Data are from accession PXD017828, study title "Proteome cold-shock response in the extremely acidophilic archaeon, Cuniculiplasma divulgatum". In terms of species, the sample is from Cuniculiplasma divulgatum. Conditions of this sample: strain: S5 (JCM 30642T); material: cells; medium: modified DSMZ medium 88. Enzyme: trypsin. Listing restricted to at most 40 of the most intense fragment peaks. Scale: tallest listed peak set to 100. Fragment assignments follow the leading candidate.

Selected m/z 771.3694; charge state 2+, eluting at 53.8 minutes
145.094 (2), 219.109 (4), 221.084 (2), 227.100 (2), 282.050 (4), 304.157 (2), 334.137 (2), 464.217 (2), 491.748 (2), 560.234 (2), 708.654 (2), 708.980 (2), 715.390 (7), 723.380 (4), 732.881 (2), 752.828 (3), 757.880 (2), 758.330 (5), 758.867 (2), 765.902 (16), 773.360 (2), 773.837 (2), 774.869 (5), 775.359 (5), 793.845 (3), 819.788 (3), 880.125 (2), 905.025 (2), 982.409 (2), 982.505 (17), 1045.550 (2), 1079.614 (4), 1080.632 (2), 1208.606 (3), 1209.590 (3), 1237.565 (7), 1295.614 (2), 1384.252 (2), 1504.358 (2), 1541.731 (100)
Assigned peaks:
- 334.137: b3
- 491.748: y8++
- 560.234: b5
- 982.505: y8
- 1208.606: y10
- 1541.731: parent
Proposed peptide: FGEPEPYPSYSIR (0.60); else something else (0.40)